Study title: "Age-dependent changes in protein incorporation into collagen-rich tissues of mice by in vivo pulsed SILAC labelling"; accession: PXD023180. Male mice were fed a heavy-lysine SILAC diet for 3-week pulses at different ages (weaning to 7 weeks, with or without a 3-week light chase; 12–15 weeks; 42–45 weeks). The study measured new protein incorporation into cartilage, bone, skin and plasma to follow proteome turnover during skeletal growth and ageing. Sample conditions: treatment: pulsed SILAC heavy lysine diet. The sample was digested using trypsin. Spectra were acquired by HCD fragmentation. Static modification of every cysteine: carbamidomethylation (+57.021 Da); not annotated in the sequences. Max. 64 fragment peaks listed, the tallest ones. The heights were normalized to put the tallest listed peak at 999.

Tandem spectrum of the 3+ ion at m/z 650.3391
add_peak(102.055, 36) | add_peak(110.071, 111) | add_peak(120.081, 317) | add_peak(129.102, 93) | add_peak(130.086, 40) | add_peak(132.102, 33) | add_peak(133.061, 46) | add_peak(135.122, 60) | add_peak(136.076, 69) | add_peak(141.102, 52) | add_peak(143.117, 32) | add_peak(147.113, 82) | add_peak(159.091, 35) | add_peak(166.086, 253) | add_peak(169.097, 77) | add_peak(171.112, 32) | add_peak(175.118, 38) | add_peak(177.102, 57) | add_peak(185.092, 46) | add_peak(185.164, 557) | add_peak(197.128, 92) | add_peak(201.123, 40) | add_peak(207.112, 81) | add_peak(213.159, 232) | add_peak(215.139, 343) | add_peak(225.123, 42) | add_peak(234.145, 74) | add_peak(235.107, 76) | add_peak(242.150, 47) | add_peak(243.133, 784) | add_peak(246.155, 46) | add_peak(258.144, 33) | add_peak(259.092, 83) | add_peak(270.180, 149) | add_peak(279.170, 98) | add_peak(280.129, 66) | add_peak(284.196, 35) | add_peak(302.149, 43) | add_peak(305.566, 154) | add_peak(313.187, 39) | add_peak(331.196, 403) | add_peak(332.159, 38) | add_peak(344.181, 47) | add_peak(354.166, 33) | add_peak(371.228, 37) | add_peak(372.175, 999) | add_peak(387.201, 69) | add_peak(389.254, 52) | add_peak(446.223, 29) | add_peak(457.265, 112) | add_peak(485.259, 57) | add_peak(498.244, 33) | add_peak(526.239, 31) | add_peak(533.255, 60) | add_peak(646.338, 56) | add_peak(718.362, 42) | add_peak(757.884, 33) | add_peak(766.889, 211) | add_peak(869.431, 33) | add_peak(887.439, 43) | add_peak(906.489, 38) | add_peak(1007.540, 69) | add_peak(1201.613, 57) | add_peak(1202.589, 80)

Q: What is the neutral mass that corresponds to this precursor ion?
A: 1947.995 Da; that is (m/z − 1.00728) times 3.

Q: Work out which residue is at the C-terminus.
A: K, lysine.

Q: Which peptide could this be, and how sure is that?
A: IVGFPAYGHTFILSDPSK
Probability correct: 0.90
Alternative assignments: none

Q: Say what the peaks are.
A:
a2	185.16
y3	331.20
imm. F	120.08
b2	213.16
y14++	766.89
b3	270.18
imm. H	110.07
y1-H2O	129.10
y1	147.11
y2	234.15
imm. Y	136.08
y9	1007.54
y5	533.26
y11	1201.61
y6	646.34
int. GFP	302.15
y13++	718.36
y1-NH3	130.09
y3-H2O	313.19
int. PAY	332.16
y8	906.49
y14-H2O++	757.88
int. PAYGH	526.24
y4	446.22

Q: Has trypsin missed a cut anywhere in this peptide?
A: No, none.

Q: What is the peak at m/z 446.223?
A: m/z 446.223 is due to y4, that is, the last 4 residues (DPSK), charge 1+.

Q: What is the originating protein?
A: Chitinase-like protein 3 (Chil3, O35744), residues 261 to 278; number of other genes with the same peptide: 1.

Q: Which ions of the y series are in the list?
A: y1, y2, y3, y4, y5, y6, y8, y9, y11, y13 and y14.